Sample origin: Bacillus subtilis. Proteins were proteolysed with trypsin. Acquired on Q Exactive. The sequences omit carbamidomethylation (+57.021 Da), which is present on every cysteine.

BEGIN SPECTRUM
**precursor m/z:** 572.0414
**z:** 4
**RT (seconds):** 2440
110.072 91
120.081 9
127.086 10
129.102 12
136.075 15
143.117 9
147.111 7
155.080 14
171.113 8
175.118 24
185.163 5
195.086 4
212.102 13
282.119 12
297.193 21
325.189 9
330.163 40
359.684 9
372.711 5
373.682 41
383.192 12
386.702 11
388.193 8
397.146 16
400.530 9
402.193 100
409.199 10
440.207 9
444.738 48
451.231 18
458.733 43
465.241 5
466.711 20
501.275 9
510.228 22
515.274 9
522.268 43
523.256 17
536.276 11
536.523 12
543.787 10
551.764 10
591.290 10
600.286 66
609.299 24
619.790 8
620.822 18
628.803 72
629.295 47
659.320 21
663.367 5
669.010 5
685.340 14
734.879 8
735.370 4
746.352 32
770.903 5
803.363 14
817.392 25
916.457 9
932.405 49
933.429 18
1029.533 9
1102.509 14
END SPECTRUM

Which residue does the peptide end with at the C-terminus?
That is arginine (R).

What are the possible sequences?
SGHDIVHGLIGPGIDASHAFER
Confidence in the match: 0.99

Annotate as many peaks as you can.
402.193: b8^2; 110.072: immonium H; 628.803: y12^2; 600.286: y11^2; 932.405: y8; 522.268: y4; 458.733: b9^2; 373.682: b7^2; 330.163: y5^2; 746.352: b7; 817.392: y7; 175.118: y1; 609.299: b6; 510.228: b5; 659.320: y5; 466.711: y8^2; 451.231: y3; 620.822: b13^2; 523.256: y9^2; 397.146: b4; 1102.509: y10; 155.080: internal GP; 685.340: y13^2; 803.363: b8; 212.102: internal GPG; 282.119: b3; 383.192: internal PGID; 551.764: y10^2; 127.086: internal GP-CO; 409.199: y7^2; 591.290: b6-H2O; 543.787: b11^2; 515.274: b10^2; 916.457: b9; 400.530: y11^3; 120.081: immonium F; 1029.533: b10; 143.117: internal GL-CO; 619.790: y12-H2O^2; 171.113: internal GL; 734.879: b15^2; 465.241: internal HDIV; 195.086: internal GH

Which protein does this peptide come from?
Putative aminopeptidase YhfE (yhfE, O07603), residues 303 to 324.

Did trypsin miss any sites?
Count: 0.